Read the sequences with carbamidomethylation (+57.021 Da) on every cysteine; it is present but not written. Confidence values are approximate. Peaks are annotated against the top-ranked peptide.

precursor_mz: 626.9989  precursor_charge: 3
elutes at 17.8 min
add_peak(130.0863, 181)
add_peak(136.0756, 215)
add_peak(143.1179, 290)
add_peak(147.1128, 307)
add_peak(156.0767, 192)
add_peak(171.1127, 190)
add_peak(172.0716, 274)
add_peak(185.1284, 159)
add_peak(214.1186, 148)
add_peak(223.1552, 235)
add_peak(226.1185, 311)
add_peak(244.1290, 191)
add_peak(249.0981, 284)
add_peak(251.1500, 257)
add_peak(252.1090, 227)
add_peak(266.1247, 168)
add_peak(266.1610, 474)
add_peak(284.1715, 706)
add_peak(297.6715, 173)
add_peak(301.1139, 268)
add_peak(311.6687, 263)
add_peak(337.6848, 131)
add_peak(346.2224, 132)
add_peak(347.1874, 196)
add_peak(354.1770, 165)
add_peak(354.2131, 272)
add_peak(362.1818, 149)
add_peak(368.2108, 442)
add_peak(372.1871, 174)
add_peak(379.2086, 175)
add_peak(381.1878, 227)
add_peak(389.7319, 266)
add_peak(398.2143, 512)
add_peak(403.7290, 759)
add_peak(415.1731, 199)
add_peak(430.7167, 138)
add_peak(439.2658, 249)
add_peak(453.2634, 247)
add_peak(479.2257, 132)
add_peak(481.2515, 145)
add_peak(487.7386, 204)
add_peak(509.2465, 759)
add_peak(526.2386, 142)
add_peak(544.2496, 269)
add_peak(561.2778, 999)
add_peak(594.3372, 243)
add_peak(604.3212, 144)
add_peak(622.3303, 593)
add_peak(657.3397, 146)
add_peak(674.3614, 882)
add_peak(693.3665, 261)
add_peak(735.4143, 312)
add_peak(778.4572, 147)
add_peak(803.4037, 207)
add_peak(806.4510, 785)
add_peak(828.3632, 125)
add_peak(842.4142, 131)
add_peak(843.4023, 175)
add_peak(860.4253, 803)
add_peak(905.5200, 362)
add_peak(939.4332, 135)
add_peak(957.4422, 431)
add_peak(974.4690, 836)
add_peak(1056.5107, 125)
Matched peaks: y1-NH3 = 130.0863, Imm-Y = 136.0756, internal AV-CO = 143.1179, y1 = 147.1128, internal AV = 171.1127, internal NG = 172.0716, internal LA = 185.1284, internal VN = 214.1186, internal HI-CO = 223.1552, b2-H2O = 226.1185, b2 = 244.1290, internal HI = 251.1500, internal NH = 252.1090, internal QH = 266.1247, y2-H2O = 266.1610, y2 = 284.1715, internal NGE = 301.1139, b5^2+ = 311.6687, y5^2+ = 337.6848, b3-H2O = 354.1770, b6^2+ = 368.2108, b3 = 372.1871, internal QHI = 379.2086, y3-NH3 = 381.1878, y3 = 398.2143, b7^2+ = 403.7290, internal YNH = 415.1731, y7^2+ = 430.7167, b8^2+ = 453.2634, y8-NH3^2+ = 479.2257, a4 = 481.2515, y8^2+ = 487.7386, b4 = 509.2465, y4-NH3 = 544.2496, y4 = 561.2778, a5 = 594.3372, b5-H2O = 604.3212, b5 = 622.3303, y5-NH3 = 657.3397, y5 = 674.3614, b6 = 735.4143, a7 = 778.4572, y6 = 803.4037, b7 = 806.4510, y7-H2O = 842.4142, y7-NH3 = 843.4023, y7 = 860.4253, b8 = 905.5200, y8-NH3 = 957.4422, y8 = 974.4690, y9-NH3 = 1056.5107
Top hit: DKQHILAVNGEIYNHK
Confidence: almost certain, 99%
Not ruled out: none in contention
PTMs: none | Formula: C83H131N25O25 | Calculated mass: 1877.9748 Da | Error: +0.0 ppm | Bond coverage: 14 of 15 | Protein match: asparagine synthase (glutamine-hydrolyzing) (asnB, B6EHL2) | Protein's organism: Aliivibrio salmonicida

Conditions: Taxonomy: Aliivibrio salmonicida LFI1238. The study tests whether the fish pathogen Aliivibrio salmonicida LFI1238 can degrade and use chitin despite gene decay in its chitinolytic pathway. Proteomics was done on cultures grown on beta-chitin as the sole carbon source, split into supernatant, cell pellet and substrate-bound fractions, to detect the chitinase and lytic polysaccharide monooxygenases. Conditions of this sample: strain: LFI1238; medium: minimal medium with 1% beta-chitin as sole carbon source; time: mid-exponential phase. Proteins were digested with trypsin. Instrument: Q Exactive, HCD.